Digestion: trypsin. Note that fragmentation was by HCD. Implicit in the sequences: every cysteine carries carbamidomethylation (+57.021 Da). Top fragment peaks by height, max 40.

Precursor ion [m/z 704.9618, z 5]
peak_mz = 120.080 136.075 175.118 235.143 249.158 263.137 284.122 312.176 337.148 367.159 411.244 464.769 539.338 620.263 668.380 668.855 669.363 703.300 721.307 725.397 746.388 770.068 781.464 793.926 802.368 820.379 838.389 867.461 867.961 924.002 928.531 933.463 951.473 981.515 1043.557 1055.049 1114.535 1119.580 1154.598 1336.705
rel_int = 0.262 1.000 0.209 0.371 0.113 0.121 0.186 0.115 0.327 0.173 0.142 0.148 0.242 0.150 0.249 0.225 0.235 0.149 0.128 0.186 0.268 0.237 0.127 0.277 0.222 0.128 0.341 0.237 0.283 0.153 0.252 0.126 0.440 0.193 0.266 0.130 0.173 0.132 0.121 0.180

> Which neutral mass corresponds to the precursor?
3519.773 Da, where the mass equals 5 times (m/z − 1.00728).

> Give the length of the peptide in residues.
Number of residues: 31.

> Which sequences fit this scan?
1. EPQPGETVIYVAGAFDLFHIGHVDFLEKVHR: confident, 99%

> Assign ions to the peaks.
120.080: imm. F; 136.075: imm. Y; 175.118: y1; 235.143: int(YV-CO); 263.137: int(YV); 284.122: int(PGE); 312.176: y2; 337.148: b3-H2O; 411.244: y3; 464.769: y7++; 539.338: y4; 620.263: b6-H2O; 668.380: y5; 668.855: y11++; 669.363: y11++ 13C; 721.307: b7-H2O; 725.397: y12++; 746.388: y19+++; 770.068: y20+++; 781.464: y6; 793.926: y13++; 820.379: b8-H2O; 838.389: b8; 867.461: y14++; 867.961: y14++ 13C; 924.002: y15++; 928.531: y7; 933.463: b9-H2O; 951.473: b9; 981.515: y16++; 1043.557: y8; 1055.049: y17++; 1114.535: b10; 1154.598: y20++; 1336.705: y11

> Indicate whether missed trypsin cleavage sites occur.
Missed after K28; count 1.

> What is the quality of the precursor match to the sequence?
The deviation from the calculated m/z of 704.9661 is -6.0 ppm.